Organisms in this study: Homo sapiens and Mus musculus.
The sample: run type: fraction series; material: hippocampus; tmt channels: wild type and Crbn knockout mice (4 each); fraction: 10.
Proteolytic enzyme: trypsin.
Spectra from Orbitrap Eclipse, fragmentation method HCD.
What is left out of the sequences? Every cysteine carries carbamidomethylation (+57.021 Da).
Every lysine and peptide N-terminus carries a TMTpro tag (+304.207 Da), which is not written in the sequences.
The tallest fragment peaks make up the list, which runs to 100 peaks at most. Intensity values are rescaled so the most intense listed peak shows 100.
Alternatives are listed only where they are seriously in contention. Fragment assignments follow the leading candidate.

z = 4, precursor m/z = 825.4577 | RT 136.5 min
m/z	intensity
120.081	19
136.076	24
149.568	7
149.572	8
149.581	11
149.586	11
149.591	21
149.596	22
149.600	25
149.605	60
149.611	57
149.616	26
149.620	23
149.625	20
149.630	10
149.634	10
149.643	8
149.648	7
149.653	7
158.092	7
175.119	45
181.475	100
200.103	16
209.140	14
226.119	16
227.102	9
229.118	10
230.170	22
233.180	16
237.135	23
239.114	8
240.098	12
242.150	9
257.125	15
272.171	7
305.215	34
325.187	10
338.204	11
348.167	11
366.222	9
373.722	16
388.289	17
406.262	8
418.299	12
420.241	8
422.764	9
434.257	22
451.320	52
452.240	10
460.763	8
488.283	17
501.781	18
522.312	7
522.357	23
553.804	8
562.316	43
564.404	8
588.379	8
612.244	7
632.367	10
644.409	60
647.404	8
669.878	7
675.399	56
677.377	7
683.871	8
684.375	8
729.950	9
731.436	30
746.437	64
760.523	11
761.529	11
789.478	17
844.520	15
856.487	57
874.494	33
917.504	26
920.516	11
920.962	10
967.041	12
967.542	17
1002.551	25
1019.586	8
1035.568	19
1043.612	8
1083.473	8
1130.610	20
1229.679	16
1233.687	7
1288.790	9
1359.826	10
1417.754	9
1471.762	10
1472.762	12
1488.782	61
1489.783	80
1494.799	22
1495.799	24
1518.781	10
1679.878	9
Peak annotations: b4 746.437 | y6 644.409 | y8 856.487 | b3 675.399 | y1 175.119 | b2 562.316 | tag ion 305.215 | b5 874.494 | y14++ 917.504 | b6 1002.551 | b1 434.257 | b7 1130.610 | y16++ 1035.568 | y15++ 13C 967.542 | b8 1229.679 | y15++ 967.041 | y10 1359.826 | b13++ 920.962 | y9 1288.790 | y11++ 729.950 | b9++ 13C 684.375 | b9++ 683.871 | a1 406.262 | a3 647.404 | y1-NH3 158.092
Likeliest peptide: EQLAQQQVHVEMDVAKPDLTAALR, 0.99
Modifications: only the fixed ones; Molecular formula: C131[13C]14H242N36[15N]4O44S; Monoisotopic mass: 3297.8000 Da; Error: +0.5 ppm; Explained intensity: 32%; Backbone bonds with an ion: 16 of 23; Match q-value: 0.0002; Protein's organism: Mus musculus; Residues whose order the peaks leave open: E11-D13, P17-D18, L19-L23
Likely co-fragmented peptide: GNSIIMLEALER/2 at m/z 825.46, with y4 488.283 | b5 789.478 | b6 920.516 | b9 1233.687